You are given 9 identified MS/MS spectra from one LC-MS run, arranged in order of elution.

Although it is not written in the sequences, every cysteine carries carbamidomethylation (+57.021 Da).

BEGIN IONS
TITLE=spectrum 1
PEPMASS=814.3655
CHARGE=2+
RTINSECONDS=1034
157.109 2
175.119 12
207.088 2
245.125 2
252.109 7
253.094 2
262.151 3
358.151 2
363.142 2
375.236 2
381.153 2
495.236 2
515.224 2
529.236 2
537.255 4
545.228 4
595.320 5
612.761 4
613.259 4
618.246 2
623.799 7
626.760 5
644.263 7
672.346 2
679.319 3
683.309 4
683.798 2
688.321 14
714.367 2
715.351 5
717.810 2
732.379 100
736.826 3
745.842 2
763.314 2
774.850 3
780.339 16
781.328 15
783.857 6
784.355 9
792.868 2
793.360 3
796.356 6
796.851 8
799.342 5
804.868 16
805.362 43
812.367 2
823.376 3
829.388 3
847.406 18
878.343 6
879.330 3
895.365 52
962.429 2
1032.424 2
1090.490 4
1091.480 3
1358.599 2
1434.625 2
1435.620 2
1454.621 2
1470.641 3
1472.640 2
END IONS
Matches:
  HNERQDDHGYISR selected as M+1 [probable]
Monoisotopic mass: 1625.7295 Da
Source protein: Alpha-crystallin A chain (CRYAA, P02489)
Organism: Homo sapiens
Assigned peaks: y6 = 732.379 | b7 = 895.365 | precursor-NH3²⁺ = 805.362 | y7 = 847.406 | precursor-H2O²⁺ = 804.868 | b6 = 780.339 | y11²⁺ = 688.321 | y1 = 175.119 | b2 = 252.109 | y10²⁺ = 623.799 | b7-NH3 = 878.343 | y6-NH3 = 715.351 | b10²⁺ = 626.760 | y5 = 595.320 | b9²⁺ = 545.228 | y9 = 1090.490 | b4 = 537.255 | y2 = 262.151 | y11-H2O²⁺ = 679.319 | y7-H2O = 829.388 | y12-NH3²⁺ = 736.826 | b12-H2O+i = 1435.620 | b3-H2O = 363.142 | y12-NH3 = 1472.640 | b6-NH3 = 763.314 | y6-H2O = 714.367 | int(HGY) = 358.151 | b12-H2O = 1434.625 | int(DH) = 253.094 | y8 = 962.429 | b3 = 381.153 | b10-NH3²⁺ = 618.246 | y3 = 375.236 | y2-NH3 = 245.125 | b12-H2O²⁺ = 717.810 | y1-H2O = 157.109 | b8 = 1032.424 | y11-NH3 = 1358.599 | int(ERQD) = 529.236 | int(RQDD) = 515.224

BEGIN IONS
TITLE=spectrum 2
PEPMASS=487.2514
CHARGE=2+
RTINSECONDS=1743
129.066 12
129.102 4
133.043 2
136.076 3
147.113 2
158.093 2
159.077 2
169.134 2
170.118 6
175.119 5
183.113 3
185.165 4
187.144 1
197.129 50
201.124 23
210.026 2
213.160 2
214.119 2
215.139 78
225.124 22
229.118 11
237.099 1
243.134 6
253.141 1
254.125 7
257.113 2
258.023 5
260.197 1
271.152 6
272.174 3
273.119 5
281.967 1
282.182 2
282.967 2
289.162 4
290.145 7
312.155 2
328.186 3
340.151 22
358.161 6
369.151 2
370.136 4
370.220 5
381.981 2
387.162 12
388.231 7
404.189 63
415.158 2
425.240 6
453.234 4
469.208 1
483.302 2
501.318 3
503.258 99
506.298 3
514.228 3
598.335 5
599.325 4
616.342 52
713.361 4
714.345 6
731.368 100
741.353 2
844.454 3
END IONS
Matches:
  Q(deam)IDLDVNR [confident]
Monoisotopic mass: 972.4876 Da
Precursor mass error: +0.6 ppm
Source protein: USP6 N-terminal-like protein (USP6NL, Q92738)
Organism: Homo sapiens
Assigned peaks: y6 = 731.368 | y4 = 503.258 | a2 = 215.139 | y5 = 616.342 | int(ID-CO) = 201.124 | b2-H2O = 225.124 | b3-H2O = 340.151 | int(ID) = 229.118 | y3 = 388.231 | y2-H2O = 271.152 | y6-NH3 = 714.345 | b2 = 243.134 | b3 = 358.161 | y3-H2O = 370.220 | y1 = 175.119 | y5-H2O = 598.335 | y6-H2O = 713.361 | y2 = 289.162 | b4-H2O = 453.234 | int(LDV) = 328.186 | y7 = 844.454 | int(VN) = 214.119 | y1-NH3 = 158.093

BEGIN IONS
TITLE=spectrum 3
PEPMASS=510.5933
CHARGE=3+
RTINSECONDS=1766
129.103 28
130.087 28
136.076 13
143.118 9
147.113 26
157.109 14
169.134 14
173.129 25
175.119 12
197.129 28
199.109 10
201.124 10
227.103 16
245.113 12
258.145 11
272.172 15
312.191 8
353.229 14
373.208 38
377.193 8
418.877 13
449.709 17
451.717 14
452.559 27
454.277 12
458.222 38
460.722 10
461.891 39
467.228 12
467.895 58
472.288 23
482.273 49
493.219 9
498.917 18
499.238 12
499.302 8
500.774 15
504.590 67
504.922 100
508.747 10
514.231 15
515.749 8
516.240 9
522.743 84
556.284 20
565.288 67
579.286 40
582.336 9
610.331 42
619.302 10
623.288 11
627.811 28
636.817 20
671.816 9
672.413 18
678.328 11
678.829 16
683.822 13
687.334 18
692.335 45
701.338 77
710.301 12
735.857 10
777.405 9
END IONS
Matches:
  RPVEQPLGEIPEK and a calcium ion in place of two protons (+37.947 Da), position not fixed by the fragments [probable]
Source protein: Gap junction alpha-8 protein (GJA8, P48165)
Organism: Homo sapiens
Assigned peaks: precursor-NH3³⁺ = 504.922 | b9²⁺ = 522.743 | precursor-H2O³⁺ = 504.590 | b4 = 482.273 | b12²⁺ = 692.335 | b5 = 610.331 | b10²⁺ = 579.286 | y3 = 373.208 | int(PV) = 197.129 | y1-NH3 = 130.087 | y1-H2O = 129.103 | b11²⁺ = 627.811 | y1 = 147.113 | y12²⁺ = 687.334 | y12-H2O²⁺+i = 678.829 | int(PE) = 227.103 | b9-NH3²⁺ = 514.231 | int(PV-CO) = 169.134 | b3 = 353.229 | y8-H2O²⁺ = 451.717 | b12-NH3²⁺ = 683.822 | y6 = 710.301 | a4 = 454.277 | y2-H2O = 258.145 | y12-H2O²⁺ = 678.328 | b11-NH3²⁺ = 619.302 | int(PE-CO) = 199.109 | y8²⁺ = 460.722 | a5 = 582.336 | y9-NH3²⁺ = 516.240 | y9-H2O²⁺ = 515.749

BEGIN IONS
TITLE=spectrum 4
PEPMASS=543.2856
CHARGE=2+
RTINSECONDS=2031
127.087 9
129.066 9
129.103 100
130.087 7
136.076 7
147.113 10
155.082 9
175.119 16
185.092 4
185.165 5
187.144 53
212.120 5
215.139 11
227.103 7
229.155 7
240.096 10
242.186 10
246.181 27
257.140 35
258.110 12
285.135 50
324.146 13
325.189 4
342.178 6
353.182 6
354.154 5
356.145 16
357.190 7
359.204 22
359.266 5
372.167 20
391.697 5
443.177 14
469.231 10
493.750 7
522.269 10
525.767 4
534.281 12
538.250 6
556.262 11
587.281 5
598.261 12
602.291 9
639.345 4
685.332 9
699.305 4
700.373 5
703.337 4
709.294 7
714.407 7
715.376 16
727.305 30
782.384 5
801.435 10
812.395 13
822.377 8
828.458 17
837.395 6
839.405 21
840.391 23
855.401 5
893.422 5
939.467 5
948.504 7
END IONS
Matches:
  HFSPEELKV [confident]
Monoisotopic mass: 1084.5553 Da
Precursor mass error: +1.2 ppm
Source protein: Alpha-crystallin B chain (CRYAB, P02511)
Organism: Homo sapiens
Assigned peaks: b2 = 285.135 | a2 = 257.140 | b6 = 727.305 | y2 = 246.181 | b7 = 840.391 | b3 = 372.167 | int(PEE) = 356.145 | int(SPEE) = 443.177 | a7 = 812.395 | b5 = 598.261 | precursor-H2O²⁺ = 534.281 | y7 = 801.435 | int(PEEL) = 469.231 | b7-H2O = 822.377 | y2-NH3 = 229.155 | y6 = 714.407 | y8 = 948.504 | b6-H2O = 709.294 | y3 = 359.266 | b3-H2O = 354.154 | a6 = 699.305

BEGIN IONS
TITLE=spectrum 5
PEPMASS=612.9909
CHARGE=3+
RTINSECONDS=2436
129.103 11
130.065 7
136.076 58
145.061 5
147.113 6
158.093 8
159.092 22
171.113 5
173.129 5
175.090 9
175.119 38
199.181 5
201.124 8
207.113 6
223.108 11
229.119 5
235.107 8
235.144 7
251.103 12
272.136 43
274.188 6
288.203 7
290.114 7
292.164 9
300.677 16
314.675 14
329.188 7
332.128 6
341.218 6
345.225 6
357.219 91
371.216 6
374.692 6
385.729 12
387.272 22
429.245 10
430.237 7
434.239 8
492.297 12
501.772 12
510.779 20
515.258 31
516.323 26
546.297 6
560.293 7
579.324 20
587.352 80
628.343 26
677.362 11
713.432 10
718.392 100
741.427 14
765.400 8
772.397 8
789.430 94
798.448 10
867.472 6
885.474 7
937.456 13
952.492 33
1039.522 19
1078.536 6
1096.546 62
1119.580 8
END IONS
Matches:
  RN(deam)KDLIGSYAMAELVR [probable]
Monoisotopic mass: 1835.9564 Da
Precursor mass error: -3.0 ppm
Source protein: Splicing regulator ARVCF (ARVCF, O00192)
Organism: Homo sapiens
Assigned peaks: y6 = 718.392 | y7 = 789.430 | y5 = 587.352 | y10 = 1096.546 | imm(Y) = 136.076 | b2 = 272.136 | y1 = 175.119 | y8 = 952.492 | b4 = 515.258 | b5 = 628.343 | y3 = 387.272 | y9 = 1039.522 | b6 = 741.427 | b5²⁺ = 314.675 | int(SY) = 251.103 | int(SY-CO) = 223.108 | b7 = 798.448 | a6 = 713.432 | int(DL-CO) = 201.124 | int(YA) = 235.107 | y7-NH3 = 772.397 | b8-H2O²⁺ = 434.239 | y1-NH3 = 158.093 | b10 = 1119.580 | b8 = 885.474 | b10²⁺ = 560.293 | int(MAE) = 332.128 | int(YA-CO) = 207.113 | b8-H2O = 867.472 | b6²⁺ = 371.216 | y2 = 274.188 | y10-H2O = 1078.536 | int(DL) = 229.119 | int(IG) = 171.113 | int(GS) = 145.061

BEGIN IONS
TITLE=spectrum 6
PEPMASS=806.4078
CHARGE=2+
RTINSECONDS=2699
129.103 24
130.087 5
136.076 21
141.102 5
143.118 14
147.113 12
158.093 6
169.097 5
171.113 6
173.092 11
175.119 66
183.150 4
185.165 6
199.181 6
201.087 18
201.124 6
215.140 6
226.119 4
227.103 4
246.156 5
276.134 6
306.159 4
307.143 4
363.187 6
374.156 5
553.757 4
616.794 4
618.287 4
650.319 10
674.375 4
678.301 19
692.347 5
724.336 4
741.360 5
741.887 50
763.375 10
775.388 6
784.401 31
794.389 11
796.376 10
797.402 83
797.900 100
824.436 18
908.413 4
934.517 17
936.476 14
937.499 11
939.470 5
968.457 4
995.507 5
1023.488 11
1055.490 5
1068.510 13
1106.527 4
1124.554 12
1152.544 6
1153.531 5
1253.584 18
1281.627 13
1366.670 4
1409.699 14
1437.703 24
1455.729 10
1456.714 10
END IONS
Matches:
  EAINVEQAFQTIAR and a sodium ion in place of a proton (+21.982 Da), position not fixed by the fragments [probable]
Source protein: Ras-related protein Rab-7a (RAB7A, P51149)
Organism: Homo sapiens
Assigned peaks: precursor-NH3²⁺ = 797.900 | precursor-H2O²⁺ = 797.402 | y1 = 175.119 | y13²⁺ = 741.887 | b13 = 1437.703 | b6 = 678.301 | b2 = 201.087 | b11 = 1253.584 | y8 = 934.517 | a13 = 1409.699 | y11-NH3 = 1281.627 | y9-NH3 = 1068.510 | a2 = 173.092 | int(TI) = 215.140 | y1-NH3 = 158.093 | int(FQ) = 276.134 | b10 = 1152.544 | y2 = 246.156 | b12 = 1366.670

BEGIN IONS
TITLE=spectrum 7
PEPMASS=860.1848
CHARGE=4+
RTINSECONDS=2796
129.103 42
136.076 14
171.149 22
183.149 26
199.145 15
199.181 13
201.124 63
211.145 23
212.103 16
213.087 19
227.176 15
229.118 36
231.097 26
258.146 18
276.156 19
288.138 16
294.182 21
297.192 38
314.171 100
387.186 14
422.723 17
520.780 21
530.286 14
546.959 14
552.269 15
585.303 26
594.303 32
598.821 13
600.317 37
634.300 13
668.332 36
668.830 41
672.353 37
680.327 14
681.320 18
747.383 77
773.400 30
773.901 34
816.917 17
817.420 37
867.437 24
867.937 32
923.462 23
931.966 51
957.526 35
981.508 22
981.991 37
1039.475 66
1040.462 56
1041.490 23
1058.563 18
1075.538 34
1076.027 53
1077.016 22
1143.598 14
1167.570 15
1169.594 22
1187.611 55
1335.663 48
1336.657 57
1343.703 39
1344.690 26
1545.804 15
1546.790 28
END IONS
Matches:
  IVSHYFPLTEVGMVETSPLPAKPFN(deam)QFEEK selected as M+2 [probable]
Monoisotopic mass: 3434.7108 Da
Source protein: Gap junction alpha-8 protein (GJA8, P48165)
Organism: Homo sapiens
Assigned peaks: b6 = 747.383 | y8 = 1039.475 | int(EV-CO) = 201.124 | y24-NH3²⁺ = 1336.657 | b10 = 1187.611 | y16²⁺ = 931.966 | y11 = 1335.663 | y1-H2O = 129.103 | y11²⁺+i = 668.830 | b12 = 1343.703 | int(PAK) = 297.192 | y14²⁺+i = 817.420 | b5 = 600.317 | b12²⁺ = 672.353 | y11²⁺ = 668.332 | int(EV) = 229.118 | b8 = 957.526 | y19²⁺ = 1075.538 | y13²⁺+i = 773.901 | b10²⁺ = 594.303 | y15²⁺+i = 867.937 | y13²⁺ = 773.400 | b10-H2O²⁺ = 585.303 | int(PL-CO) = 183.149 | int(TE) = 231.097 | y15²⁺ = 867.437 | y16-NH3²⁺ = 923.462 | int(PL) = 211.145 | y17²⁺ = 981.508 | b10-H2O = 1169.594 | b9-H2O²⁺ = 520.780 | y2 = 276.156 | int(TE-H2O) = 213.087 | y2-H2O = 258.146 | b9 = 1058.563 | y14²⁺ = 816.917 | b7²⁺ = 422.723 | int(VGM) = 288.138 | y13 = 1545.804 | y9 = 1167.570 | y4 = 552.269 | y3-H2O = 387.186 | y5 = 680.327 | imm(Y) = 136.076

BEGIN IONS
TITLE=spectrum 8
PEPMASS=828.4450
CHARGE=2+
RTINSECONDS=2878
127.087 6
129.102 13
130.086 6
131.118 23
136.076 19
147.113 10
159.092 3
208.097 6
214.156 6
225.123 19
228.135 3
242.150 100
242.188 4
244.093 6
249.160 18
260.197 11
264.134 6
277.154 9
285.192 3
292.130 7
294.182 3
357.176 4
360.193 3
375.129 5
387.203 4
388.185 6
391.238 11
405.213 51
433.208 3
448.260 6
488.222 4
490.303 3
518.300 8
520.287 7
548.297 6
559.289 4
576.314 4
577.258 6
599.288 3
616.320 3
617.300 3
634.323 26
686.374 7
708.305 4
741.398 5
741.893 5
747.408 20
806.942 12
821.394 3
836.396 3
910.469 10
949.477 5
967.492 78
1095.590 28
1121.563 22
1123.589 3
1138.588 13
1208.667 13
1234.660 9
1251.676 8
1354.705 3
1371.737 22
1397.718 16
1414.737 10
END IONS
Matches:
  IQYLK(carb)GYINEMLK [probable]
Monoisotopic mass: 1654.8753 Da
Precursor mass error: +0.1 ppm
Source protein: Lactase-like protein (LCTL, Q6UWM7)
Organism: Homo sapiens
Assigned peaks: b2 = 242.150 | y8 = 967.492 | b3 = 405.213 | y5 = 634.323 | y9-NH3 = 1121.563 | y6 = 747.408 | b2-NH3 = 225.123 | imm(Y) = 136.076 | int(YL-CO) = 249.160 | y11-NH3 = 1397.718 | y9 = 1138.588 | y1-H2O = 129.102 | y3 = 391.238 | y2 = 260.197 | y7 = 910.469 | y1 = 147.113 | y11 = 1414.737 | int(YL) = 277.154 | y10-NH3 = 1234.660 | y10 = 1251.676 | b4 = 518.300 | int(QY) = 292.130 | y1-NH3 = 130.086 | a2 = 214.156 | int(QY-CO) = 264.134 | int(NE) = 244.093 | b3-NH3 = 388.185 | y8-H2O = 949.477 | int(INE) = 357.176 | b3-H2O = 387.203 | y2-H2O = 242.188 | int(QYLK(carb)) = 576.314 | y5-NH3 = 617.300 | int(IN) = 228.135 | a4 = 490.303 | int(LK(carb)) = 285.192

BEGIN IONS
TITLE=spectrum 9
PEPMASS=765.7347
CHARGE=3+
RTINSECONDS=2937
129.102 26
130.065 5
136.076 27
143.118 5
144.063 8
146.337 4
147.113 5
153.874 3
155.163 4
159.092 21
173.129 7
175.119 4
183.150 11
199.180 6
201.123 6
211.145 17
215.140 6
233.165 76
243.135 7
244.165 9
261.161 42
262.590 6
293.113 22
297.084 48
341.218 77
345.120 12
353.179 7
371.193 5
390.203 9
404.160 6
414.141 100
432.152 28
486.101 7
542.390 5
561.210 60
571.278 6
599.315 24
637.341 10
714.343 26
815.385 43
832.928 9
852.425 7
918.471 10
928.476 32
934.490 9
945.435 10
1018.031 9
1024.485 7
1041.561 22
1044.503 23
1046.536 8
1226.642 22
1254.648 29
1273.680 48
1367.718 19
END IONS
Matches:
  FLEAGIYEVPIIITDSGNPPK with a sodium ion in place of a proton (+21.982 Da) (unlocalised) [probable]
Source protein: Cadherin-2 (CDH2, P19022)
Organism: Homo sapiens
Assigned peaks: y3 = 341.218 | a2 = 233.165 | y8 = 815.385 | b2 = 261.161 | y9 = 928.476 | b11 = 1254.648 | imm(Y) = 136.076 | y7 = 714.343 | y1-H2O = 129.102 | y6 = 599.315 | b9 = 1044.503 | a11 = 1226.642 | y10 = 1041.561 | b12 = 1367.718 | int(PI) = 211.145 | int(PI-CO) = 183.150 | b8 = 945.435 | y2 = 244.165 | y15²⁺ = 832.928 | b3 = 390.203 | y19²⁺ = 1018.031 | int(LE) = 243.135 | int(IT) = 215.140 | y1 = 147.113 | int(LEAG) = 371.193

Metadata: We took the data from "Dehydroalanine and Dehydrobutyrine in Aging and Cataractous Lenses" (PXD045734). Organism: Homo sapiens. The sample: material: lens fiber cells; extract: urea-insoluble fraction. Protease: trypsin. Note that the data were acquired on Q Exactive with HCD fragmentation.